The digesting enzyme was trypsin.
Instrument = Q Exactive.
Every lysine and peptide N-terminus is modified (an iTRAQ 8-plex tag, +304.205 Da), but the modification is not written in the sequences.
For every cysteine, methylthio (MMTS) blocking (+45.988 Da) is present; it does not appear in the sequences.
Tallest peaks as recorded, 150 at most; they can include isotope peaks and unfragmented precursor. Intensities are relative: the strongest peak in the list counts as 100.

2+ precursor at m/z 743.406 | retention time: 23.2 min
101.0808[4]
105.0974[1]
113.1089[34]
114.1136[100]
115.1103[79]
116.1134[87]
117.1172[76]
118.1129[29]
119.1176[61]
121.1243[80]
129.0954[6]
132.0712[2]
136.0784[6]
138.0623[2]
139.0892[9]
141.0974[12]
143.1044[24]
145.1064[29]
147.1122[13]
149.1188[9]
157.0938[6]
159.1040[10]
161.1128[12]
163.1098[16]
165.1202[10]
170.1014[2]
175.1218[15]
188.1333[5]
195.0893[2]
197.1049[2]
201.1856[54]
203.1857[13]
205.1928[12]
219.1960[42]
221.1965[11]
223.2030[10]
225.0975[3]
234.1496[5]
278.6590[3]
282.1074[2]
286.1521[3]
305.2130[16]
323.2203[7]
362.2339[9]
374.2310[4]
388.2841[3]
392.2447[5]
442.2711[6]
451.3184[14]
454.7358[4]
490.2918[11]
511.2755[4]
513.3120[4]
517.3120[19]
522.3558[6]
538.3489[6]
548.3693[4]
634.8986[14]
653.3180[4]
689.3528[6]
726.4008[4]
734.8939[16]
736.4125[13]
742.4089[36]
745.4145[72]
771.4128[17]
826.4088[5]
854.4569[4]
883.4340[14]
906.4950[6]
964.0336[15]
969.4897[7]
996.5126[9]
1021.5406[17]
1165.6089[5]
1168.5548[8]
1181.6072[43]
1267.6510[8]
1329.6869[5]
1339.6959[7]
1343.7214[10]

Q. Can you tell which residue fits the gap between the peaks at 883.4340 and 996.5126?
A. That is a gap of 113.0786, so it matches leucine or isoleucine (L/I) (residue mass 113.0841).

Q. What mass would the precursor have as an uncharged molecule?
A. By the relation M = (m/z − 1.00728) × 2, M is 1484.797 Da.

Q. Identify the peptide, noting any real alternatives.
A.
#1 GQLGHGDTIQR, probability 0.99

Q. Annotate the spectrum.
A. 114.11 is tag reporter, 116.11 is tag reporter, 115.11 is tag reporter, 117.12 is tag reporter, 119.12 is tag reporter, 113.11 is tag reporter, 118.11 is tag reporter, 517.31 is y4, 305.21 is cleaved tag, 734.89 is prec-NH3^2+, 175.12 is y1, 883.43 is y8, 490.29 is b2, 362.23 is b1, 996.51 is y9, 969.49 is b7, 689.35 is y6, 1165.61 is b9-H2O, 826.41 is y7, 286.15 is y2-NH3

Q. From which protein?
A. Protein RCC2 homolog (LLUT_LOCUS6920, A0AAV1W941, Lupinus luteus), residues 88 to 98.